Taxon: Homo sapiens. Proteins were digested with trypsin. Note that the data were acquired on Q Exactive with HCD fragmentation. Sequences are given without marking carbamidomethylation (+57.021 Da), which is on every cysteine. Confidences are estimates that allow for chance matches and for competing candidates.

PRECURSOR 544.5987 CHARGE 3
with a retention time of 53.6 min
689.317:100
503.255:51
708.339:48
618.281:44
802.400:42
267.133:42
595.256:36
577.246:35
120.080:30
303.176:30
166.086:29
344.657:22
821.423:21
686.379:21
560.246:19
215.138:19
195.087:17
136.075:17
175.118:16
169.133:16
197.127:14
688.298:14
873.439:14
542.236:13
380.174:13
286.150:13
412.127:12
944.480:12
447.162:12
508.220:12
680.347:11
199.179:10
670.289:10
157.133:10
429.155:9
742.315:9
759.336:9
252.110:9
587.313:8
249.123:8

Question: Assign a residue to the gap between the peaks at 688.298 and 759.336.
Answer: With a residue mass of 71.037, alanine (A) matches the gap of 71.038.

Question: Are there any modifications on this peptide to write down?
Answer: No modifications to list.

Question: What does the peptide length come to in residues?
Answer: Its length is 15 residues.

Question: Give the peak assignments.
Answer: y6 (689.317); y4 (503.255); y5 (618.281); y7 (802.400); y2 (303.176); b5 (560.246); y1 (175.118); b6 (688.298); y8 (873.439); b5-H2O (542.236); y2-NH3 (286.150); y9 (944.480); b4 (447.162); b6-H2O (670.289); b4-H2O (429.155); b7-NH3 (742.315); b7 (759.336)

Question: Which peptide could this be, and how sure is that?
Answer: QCASLQAAIADAEQR (prob. 0.99)

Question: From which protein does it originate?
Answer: Keratin, type II cytoskeletal 6C (KRT6C, P48668), residues 401 to 415.

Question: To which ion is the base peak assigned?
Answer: The peak at m/z 689.317 is assigned to y6, which represents the last 6 residues (ADAEQR), charge 1+.

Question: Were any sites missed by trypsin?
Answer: None present.

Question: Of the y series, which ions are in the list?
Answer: y1, y2, y4, y5, y6, y7, y8 and y9.